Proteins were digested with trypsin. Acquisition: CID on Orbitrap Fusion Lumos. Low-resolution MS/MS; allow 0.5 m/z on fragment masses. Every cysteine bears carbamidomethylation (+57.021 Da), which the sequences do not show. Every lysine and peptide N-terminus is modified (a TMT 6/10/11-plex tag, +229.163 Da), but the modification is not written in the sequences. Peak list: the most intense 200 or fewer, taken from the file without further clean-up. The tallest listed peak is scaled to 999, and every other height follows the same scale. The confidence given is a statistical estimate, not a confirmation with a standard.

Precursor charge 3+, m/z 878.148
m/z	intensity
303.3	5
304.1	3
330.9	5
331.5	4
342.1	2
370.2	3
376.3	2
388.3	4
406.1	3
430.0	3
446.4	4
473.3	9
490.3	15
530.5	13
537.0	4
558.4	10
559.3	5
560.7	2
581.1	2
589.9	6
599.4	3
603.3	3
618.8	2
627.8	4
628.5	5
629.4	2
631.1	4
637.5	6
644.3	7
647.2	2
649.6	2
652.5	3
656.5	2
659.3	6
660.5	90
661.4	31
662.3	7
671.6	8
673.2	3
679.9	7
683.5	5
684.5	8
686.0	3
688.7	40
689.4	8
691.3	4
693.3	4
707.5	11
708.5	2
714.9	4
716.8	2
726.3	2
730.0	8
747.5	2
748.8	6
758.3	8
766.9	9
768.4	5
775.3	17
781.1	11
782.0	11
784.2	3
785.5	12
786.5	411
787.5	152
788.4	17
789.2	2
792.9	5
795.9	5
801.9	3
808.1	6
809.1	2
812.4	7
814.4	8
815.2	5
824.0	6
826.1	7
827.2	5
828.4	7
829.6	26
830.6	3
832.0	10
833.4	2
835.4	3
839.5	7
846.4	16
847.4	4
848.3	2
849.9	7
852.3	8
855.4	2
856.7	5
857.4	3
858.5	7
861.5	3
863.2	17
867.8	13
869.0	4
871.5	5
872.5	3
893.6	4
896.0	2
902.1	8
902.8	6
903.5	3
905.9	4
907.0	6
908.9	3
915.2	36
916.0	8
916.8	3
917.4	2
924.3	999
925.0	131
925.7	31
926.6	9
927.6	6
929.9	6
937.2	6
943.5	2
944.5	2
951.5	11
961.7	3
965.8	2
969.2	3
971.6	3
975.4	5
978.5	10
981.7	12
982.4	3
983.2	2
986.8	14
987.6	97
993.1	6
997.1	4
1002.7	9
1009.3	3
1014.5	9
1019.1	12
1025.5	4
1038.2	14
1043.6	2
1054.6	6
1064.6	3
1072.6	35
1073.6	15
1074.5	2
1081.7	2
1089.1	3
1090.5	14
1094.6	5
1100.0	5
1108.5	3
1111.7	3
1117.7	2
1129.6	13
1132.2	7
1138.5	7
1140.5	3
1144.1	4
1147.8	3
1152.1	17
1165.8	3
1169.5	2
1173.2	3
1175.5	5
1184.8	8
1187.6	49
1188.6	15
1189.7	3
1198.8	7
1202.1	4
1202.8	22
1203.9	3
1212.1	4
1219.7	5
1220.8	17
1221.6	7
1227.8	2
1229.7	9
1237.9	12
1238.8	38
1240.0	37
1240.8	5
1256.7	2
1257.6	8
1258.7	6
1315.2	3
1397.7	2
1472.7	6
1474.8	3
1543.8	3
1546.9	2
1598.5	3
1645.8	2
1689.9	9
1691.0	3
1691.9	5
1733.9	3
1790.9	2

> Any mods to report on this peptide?
No modification to report.

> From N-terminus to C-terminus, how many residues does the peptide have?
Residues: 21.

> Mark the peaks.
y4+ (660.5); y4+ isotope (661.4); y10++ (688.7); b6+ (786.5); b6+ isotope (787.5); b14++ (829.6); y15-H2O++ (915.2); y15++ (924.3); y8+ (1072.6); y8+ isotope (1073.6)

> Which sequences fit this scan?
TGGIIDPSTGERFPVTDAVNK
Confidence: confident
Lower-ranked matches: none in contention

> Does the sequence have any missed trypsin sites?
1 found, after R12.